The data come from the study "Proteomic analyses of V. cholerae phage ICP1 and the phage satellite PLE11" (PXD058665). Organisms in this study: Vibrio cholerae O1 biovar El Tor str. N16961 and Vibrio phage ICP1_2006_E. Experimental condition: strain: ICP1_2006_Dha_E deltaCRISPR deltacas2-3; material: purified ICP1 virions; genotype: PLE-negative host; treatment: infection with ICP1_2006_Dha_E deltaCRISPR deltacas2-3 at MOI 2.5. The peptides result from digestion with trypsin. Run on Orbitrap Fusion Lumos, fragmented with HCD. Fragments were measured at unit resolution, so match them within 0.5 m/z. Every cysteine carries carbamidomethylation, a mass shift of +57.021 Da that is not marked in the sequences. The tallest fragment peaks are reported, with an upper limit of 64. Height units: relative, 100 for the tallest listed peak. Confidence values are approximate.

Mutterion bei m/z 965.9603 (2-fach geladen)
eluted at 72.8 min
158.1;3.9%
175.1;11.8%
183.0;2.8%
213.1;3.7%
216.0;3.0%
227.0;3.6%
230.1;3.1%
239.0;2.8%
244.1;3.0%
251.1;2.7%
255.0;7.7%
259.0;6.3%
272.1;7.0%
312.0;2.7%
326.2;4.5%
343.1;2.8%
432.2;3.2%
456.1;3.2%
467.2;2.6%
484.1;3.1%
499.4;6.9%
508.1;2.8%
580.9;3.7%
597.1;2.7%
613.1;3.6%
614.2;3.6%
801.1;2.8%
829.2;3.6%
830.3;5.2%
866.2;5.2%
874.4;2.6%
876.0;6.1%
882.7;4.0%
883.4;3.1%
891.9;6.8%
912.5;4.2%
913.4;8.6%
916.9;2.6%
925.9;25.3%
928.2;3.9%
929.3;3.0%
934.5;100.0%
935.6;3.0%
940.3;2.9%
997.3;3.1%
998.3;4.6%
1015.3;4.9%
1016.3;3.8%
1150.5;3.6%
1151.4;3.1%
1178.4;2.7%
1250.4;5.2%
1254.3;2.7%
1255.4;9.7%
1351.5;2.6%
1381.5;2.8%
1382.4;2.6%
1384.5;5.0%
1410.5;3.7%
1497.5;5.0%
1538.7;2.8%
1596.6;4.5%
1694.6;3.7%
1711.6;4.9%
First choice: RDVIESEVSYACM(ox)VTR
Confidence: almost certain
Calculated monoisotopic mass: 1929.8924 Da
Share of listed intensity explained: 24%
Backbone bonds with an ion: 8 of 15
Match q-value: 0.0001
Observed mass: 1929.906 Da
Assigned peaks: 175.1 = y1+ | 830.3 = y14++ | 272.1 = b2+ | 484.1 = b4+ | 613.1 = b5+ | 829.2 = b7+ | 928.2 = b8+ | 1015.3 = b9+ | 1178.4 = b10+ | 158.1 = y1-NH3+ | 259.0 = y2-NH3+ | 255.0 = b2-NH3+ | 467.2 = b4-NH3+ | 997.3 = b9-H2O+ | 998.3 = b9-NH3+ | 1538.7 = b13-H2O+ | 244.1 = a2+ | 343.1 = a3+ | 456.1 = a4+ | 1150.5 = a10+ | 1016.3 = b9+ iso1